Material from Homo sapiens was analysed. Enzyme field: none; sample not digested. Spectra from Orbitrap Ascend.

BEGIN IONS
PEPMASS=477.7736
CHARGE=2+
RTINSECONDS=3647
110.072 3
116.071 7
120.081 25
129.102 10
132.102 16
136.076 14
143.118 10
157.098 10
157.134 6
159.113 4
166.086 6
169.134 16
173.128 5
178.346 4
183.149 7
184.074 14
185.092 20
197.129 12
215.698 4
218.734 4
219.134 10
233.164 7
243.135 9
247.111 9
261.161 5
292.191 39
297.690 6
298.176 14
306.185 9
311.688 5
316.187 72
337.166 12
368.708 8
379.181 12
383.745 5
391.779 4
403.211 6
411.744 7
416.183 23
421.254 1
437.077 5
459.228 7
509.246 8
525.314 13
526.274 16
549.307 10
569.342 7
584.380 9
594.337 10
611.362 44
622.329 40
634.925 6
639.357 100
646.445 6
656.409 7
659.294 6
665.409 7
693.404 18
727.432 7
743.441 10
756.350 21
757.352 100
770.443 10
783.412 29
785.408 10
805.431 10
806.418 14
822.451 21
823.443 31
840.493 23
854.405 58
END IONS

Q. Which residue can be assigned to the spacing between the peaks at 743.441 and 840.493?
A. Peak-to-peak difference 97.052; matches proline (P), residue mass 97.053.

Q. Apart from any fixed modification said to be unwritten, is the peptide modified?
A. The answer is no.

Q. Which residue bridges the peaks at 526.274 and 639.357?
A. With a residue mass of 113.084, leucine or isoleucine (L/I) matches the gap of 113.083.

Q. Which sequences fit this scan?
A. NPSRALPSL
Posterior probability: 99%

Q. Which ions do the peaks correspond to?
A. [(132.102, "y1"), (219.134, "y2"), (316.187, "y3"), (656.409, "y6"), (743.441, "y7"), (840.493, "y8"), (526.274, "b5"), (639.357, "b6"), (368.708, "b7²⁺"), (823.443, "b8"), (298.176, "y3-H2O"), (411.744, "y8-H2O²⁺"), (509.246, "b5-NH3"), (622.329, "b6-NH3"), (805.431, "b8-H2O"), (806.418, "b8-NH3"), (611.362, "a6"), (525.314, "internal-PSRAL")]

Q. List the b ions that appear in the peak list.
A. b5, b6, b7 and b8.

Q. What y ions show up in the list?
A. y1, y2, y3, y6, y7 and y8.